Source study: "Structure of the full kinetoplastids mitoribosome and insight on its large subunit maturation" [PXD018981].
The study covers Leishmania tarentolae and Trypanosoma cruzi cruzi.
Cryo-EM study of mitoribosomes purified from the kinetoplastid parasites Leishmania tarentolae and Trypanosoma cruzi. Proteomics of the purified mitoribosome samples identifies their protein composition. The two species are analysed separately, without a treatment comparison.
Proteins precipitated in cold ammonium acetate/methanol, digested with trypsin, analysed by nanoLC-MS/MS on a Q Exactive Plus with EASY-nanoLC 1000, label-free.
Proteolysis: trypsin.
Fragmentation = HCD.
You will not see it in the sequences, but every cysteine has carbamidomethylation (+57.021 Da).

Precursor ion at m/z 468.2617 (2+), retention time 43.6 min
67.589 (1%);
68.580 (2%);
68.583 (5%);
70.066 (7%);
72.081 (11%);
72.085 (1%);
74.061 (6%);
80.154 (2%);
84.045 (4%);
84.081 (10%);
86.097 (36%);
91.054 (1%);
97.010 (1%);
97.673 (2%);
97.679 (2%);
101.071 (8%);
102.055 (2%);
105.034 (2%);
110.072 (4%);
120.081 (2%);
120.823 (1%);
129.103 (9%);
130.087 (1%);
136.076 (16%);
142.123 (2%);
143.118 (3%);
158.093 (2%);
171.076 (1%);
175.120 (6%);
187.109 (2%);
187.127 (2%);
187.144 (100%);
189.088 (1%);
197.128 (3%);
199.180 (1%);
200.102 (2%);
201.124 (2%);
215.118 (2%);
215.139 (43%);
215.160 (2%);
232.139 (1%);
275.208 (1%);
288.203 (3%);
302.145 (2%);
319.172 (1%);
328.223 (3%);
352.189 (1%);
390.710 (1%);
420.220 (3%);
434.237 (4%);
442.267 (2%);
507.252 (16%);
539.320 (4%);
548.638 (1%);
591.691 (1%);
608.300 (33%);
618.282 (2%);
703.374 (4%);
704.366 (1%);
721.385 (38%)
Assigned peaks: 187.14 a2+; 215.14 b2+; 721.39 y7+; 86.10 immonium L/I; 608.30 y6+; 507.25 y5+; 175.12 y1+; 74.06 a1+; 703.37 y7-H2O+; 328.22 b3+; 420.22 y4+; 197.13 b2-H2O+; 302.15 y3-NH3+; 158.09 y1-NH3+; 352.19 y7-H2O++; 319.17 y3+; 232.14 y2+; 171.08 internal TS-H2O; 189.09 internal TS
Proposed sequence: TLLTSTSGR - 0.99
Calculated mass: 934.5084 Da
Error: +0.5 ppm
Intensity explained: 70%
Bond coverage: 7 of 8
Protein: Uncharacterized protein (LtaPh_1604200, A0A640KEA1)
Species: Leishmania tarentolae
Stretches of unproven order: T1-L2